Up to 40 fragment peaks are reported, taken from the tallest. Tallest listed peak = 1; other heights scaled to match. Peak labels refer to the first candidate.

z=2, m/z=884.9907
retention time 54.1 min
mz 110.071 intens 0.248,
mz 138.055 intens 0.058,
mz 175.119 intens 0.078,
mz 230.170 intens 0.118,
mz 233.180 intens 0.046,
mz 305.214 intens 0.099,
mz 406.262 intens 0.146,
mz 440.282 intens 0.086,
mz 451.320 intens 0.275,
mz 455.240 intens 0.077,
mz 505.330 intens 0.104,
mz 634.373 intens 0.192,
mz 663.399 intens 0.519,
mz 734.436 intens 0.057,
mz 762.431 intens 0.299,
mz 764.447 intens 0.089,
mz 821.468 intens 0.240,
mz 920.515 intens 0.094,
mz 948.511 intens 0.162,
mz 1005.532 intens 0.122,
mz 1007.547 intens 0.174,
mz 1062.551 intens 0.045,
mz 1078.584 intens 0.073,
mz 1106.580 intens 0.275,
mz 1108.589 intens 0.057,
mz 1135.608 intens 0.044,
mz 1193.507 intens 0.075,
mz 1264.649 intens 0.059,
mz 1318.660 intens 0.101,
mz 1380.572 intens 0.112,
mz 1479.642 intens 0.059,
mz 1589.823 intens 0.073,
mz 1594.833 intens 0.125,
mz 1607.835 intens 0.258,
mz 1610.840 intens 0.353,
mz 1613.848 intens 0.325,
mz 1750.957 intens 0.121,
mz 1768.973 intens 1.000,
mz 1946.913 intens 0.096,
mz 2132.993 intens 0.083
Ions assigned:
ion	m/z
tag ion	305.214
b1	406.262
y1	451.320
b2	505.330
b3	634.373
y3	663.399
a4	734.436
b4	762.431
y4	764.447
y5	821.468
a5	920.515
b5	948.511
b6	1005.532
y6	1007.547
a7	1078.584
b7	1106.580
y7	1135.608
y8	1264.649
b9	1318.660
precursor	1768.973
Top candidate: [TMTpro]-TVEQWGTPDK[TMTpro], 99%
Modifications: a TMTpro tag on the N-terminus and a TMTpro tag on K10
Chemical formula: C67[13C]14H127N15[15N]4O24
Theoretical neutral mass: 1767.9652 Da
Share of listed intensity explained: 62%
Bonds covered: 8 of 9
Measured neutral mass: 1767.967 Da
Termini: one end was not made by the enzyme
Stretches of unproven order: P8-D9

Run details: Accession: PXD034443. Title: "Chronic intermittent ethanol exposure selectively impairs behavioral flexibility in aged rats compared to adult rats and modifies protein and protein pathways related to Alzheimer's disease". The sample comes from Rattus norvegicus. Sample conditions: material: hippocampus; time: young adult (8 weeks old at start); tmt mix: ethanol gavage and water gavage rats; fraction: 24. The sample was digested using trypsin. Mass spectrometer: Q Exactive HF.